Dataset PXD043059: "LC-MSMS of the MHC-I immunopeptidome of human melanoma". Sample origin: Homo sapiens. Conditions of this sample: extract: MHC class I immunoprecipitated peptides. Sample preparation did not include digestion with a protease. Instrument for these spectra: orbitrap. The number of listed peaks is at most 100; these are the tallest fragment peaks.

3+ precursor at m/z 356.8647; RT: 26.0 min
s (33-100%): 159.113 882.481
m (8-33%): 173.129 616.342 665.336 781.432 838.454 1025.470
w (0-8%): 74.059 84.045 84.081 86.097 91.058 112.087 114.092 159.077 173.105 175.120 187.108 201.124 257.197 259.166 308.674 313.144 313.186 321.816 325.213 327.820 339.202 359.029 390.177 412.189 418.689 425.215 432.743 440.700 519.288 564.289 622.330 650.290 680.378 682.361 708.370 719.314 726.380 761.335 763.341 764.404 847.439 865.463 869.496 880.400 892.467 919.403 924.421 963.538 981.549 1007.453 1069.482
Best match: SVTVTRSYR - confident, 99%
PTMs: none
Share of listed intensity explained: 60%
Bond coverage: 6 of 8
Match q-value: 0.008
Species: Homo sapiens
Stretches of unproven order: T5-R6, S7-Y8
Fragment matches: 74.059 is imm. T | 112.087 is imm. R-NH3 | 159.113 is a2 | 173.129 is internal VT-CO | 175.120 is y1 | 187.108 is b2 | 201.124 is internal VT | 425.215 is y3 | 432.743 is y7-H2O^2 | 564.289 is y4-NH3 | 665.336 is y5-NH3 | 682.361 is y5 | 764.404 is y6-NH3 | 781.432 is y6 | 882.481 is y7 | 963.538 is y8-H2O | 981.549 is y8